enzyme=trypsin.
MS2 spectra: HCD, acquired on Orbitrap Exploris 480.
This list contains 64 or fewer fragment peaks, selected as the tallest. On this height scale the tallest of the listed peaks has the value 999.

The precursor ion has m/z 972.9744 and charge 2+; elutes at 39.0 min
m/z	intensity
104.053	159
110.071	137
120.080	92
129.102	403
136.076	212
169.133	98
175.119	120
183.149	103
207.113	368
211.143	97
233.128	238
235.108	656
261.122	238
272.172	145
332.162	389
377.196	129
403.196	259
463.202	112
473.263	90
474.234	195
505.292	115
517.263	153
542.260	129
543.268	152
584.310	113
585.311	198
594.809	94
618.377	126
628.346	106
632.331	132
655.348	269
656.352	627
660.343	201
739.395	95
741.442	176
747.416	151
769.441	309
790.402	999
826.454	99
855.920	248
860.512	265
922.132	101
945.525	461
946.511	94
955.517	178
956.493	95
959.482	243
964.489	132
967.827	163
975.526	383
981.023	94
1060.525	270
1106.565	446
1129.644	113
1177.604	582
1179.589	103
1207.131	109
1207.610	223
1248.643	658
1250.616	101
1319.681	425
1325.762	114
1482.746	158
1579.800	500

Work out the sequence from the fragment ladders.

The precursor appears at m/z 972.9744 with charge 2+; its neutral mass is 1943.934 Da.

y ladder, starting at 19.018 for water plus a proton, read from the C-terminus:
y1 175.119: +156.101 = R
y3 377.196: +202.077 = possibly A + M, or C + V, or D + S, or T + T (order not shown)
y4 505.292: +128.096 = K
y5 618.377: +113.085 = L/I
y6 747.416: +129.039 = E
y7 860.512: +113.096 = L/I
y8 975.526: +115.014 = D
y9 1106.565: +131.039 = M
y10 1177.604: +71.039 = A
y11 1248.643: +71.039 = A
y12 1319.681: +71.038 = A
y13 1482.746: +163.065 = Y
y14 1579.800: +97.054 = P
Step from the last y ion to MH+: 365.14 = residues not identified by this step

b series, N-terminal end first, starting from the mass of a proton (1.007):
b2 235.108: +234.101 = possibly A + Y, or F + S, or H + P (order not shown)
b4 463.202: +228.094 = possibly D + L/I, or E + V, or M + P, or N + N (order not shown)

Joining the ladders at b 235.108 and y 1579.800: 131.04 = M

These steps get as far as [234.101 Da]MPYAAAMDLELK[202.077 Da]R, leaving the gaps open. Mass does not tell L from I, so L stands for either.

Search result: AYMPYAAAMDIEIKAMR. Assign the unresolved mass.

- AY: calculated 234.100, observed 234.101
- AM: calculated 202.078, observed 202.077
Total: 1943.931 Da calculated, 1943.934 Da from the precursor.

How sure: secure
Labelled peaks: imm. M at 104.053 | imm. Y at 136.076 | y1+ at 175.119 | a2+ at 207.113 | internal-PY-CO at 233.128 | b2+ at 235.108 | internal-PY at 261.122 | internal-PYA at 332.162 | y3+ at 377.196 | internal-PYAA at 403.196 | b4+ at 463.202 | internal-PYAAA at 474.234 | y4+ at 505.292 | y5+ at 618.377 | y12++ at 660.343 | y6+ at 747.416 | y14++ at 790.402 | y15++ at 855.920 | y7+ at 860.512 | y8+ at 975.526 | y9+ at 1106.565 | y10+ at 1177.604 | y11+ at 1248.643 | y12+ at 1319.681 | y13+ at 1482.746 | y14+ at 1579.800